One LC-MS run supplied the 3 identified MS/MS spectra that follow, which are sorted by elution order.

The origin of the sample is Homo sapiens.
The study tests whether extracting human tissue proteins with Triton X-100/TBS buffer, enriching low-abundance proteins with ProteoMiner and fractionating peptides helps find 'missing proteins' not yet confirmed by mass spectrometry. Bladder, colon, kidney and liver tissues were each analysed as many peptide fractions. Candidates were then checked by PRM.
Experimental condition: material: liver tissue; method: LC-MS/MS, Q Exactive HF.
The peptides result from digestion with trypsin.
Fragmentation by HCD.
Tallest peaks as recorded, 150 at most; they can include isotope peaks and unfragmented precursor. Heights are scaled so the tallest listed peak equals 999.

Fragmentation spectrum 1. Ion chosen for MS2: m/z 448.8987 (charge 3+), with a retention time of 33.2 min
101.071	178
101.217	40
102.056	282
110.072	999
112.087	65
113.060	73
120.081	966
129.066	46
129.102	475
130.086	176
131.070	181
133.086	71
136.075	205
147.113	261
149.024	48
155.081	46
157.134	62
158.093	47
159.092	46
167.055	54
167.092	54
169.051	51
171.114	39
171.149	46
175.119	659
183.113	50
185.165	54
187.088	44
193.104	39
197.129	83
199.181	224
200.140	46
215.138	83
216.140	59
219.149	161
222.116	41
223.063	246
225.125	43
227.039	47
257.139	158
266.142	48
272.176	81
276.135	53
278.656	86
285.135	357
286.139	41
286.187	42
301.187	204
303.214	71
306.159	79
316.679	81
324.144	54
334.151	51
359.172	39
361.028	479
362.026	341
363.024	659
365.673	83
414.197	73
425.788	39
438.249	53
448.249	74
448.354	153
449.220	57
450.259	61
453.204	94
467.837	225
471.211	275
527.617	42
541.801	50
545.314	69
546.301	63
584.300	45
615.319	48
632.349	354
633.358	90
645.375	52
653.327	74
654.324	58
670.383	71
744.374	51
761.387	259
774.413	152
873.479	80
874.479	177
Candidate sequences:
- HFWIESNQKR (confidence 99%)
Modifications: none
Theoretical neutral mass: 1343.6735 Da
Matched peaks: y1 at 175.12, y2 at 303.21, y4 at 545.31, y5 at 632.35, y5²⁺ at 316.68, y6 at 761.39, y7 at 874.48, b2 at 285.14, b3 at 471.21, b4 at 584.30, y1-NH3 at 158.09, y2-NH3 at 286.19, y5-NH3 at 615.32, y6-NH3 at 744.37, b3-H2O at 453.20, a2 at 257.14, immonium Q at 101.07, immonium E at 102.06, immonium H at 110.07, immonium R-NH3 at 112.09, immonium F at 120.08, immonium W at 159.09, b2 M+1 at 286.14, y5 M+1 at 633.36

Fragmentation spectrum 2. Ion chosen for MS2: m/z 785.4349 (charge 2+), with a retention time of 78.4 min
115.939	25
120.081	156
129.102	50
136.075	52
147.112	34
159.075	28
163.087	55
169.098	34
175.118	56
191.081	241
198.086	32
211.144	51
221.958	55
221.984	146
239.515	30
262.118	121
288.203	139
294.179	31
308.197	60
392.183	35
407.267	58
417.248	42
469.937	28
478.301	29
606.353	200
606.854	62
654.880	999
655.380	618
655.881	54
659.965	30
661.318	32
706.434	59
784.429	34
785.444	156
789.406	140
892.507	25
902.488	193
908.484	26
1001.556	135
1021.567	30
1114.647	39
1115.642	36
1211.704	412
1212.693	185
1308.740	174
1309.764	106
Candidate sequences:
- [Carbamyl]-FAPPLVIKEDELR (confidence 99%)
Modifications: carbamylation on the N-terminus
Theoretical neutral mass: 1568.8562 Da
Matched peaks: y1 at 175.12, y2 at 288.20, y3 at 417.25, y5 at 661.32, y6 at 789.41, y7 at 902.49, y8 at 1001.56, y9 at 1114.65, y10 at 1211.70, y10²⁺ at 606.35, y11 at 1308.74, y11²⁺ at 654.88, b1 at 191.08, b2 at 262.12, b9-NH3 at 1021.57, a1 at 163.09, int. AP at 169.10, int. PL at 211.14, int. PPL at 308.20, int. PPLV at 407.27, immonium F at 120.08, y10²⁺ M+1 at 606.85, y11²⁺ M+1 at 655.38, y11²⁺ M+2 at 655.88, y9 M+1 at 1115.64

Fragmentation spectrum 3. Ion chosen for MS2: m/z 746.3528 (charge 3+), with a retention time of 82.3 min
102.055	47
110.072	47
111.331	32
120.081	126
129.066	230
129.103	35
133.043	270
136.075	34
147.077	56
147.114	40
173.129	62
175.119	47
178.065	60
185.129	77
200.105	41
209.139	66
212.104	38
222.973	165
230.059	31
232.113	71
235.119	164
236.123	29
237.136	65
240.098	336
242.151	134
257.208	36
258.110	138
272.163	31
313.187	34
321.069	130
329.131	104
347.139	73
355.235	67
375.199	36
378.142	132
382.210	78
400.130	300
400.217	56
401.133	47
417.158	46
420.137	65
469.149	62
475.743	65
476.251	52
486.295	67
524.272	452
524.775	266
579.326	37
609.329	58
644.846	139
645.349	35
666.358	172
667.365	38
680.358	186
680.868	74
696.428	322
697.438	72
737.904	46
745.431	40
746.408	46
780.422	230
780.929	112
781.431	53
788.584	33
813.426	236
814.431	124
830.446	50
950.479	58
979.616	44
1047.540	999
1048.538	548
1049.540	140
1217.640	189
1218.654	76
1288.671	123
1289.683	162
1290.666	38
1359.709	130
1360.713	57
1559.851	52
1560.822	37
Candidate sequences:
- EQC[Carbamidomethyl]C[Carbamidomethyl]VSLAAGLPHFSSGIFR with an M+1 precursor (confidence 90%)
Modifications: carbamidomethylation on C3 and carbamidomethylation on C4
Theoretical neutral mass: 2235.0565 Da
Matched peaks: y1 at 175.12, y5 at 579.33, y6 at 666.36, y7 at 813.43, y8 at 950.48, y8²⁺ at 475.74, y9 at 1047.54, y9²⁺ at 524.27, y11 at 1217.64, y11²⁺ at 609.33, y12 at 1288.67, y12²⁺ at 644.85, y13 at 1359.71, y13²⁺ at 680.36, y15 at 1559.85, y15²⁺ at 780.42, b2 at 258.11, b2-H2O at 240.10, b3-H2O at 400.13, a1 at 102.06, int. AG at 129.07, int. LA at 185.13, int. AAG at 200.11, int. PH at 235.12, int. AGL at 242.15, int. SLA at 272.16, int. LAAG at 313.19, int. C[Carbamidomethyl]C[Carbamidomethyl] at 321.07, int. C[Carbamidomethyl]VS-H2O at 329.13, int. C[Carbamidomethyl]VS at 347.14, int. C[Carbamidomethyl]C[Carbamidomethyl]V at 420.14, immonium H at 110.07, immonium F at 120.08, immonium C(cam) at 133.04, int. PH M+1 at 236.12, b3-H2O M+1 at 401.13, y9²⁺ M+1 at 524.78, y12²⁺ M+1 at 645.35, y6 M+1 at 667.37, y15²⁺ M+1 at 780.93, y15²⁺ M+2 at 781.43, y7 M+1 at 814.43, y9 M+1 at 1048.54, y9 M+2 at 1049.54, y11 M+1 at 1218.65, y12 M+1 at 1289.68, y13 M+1 at 1360.71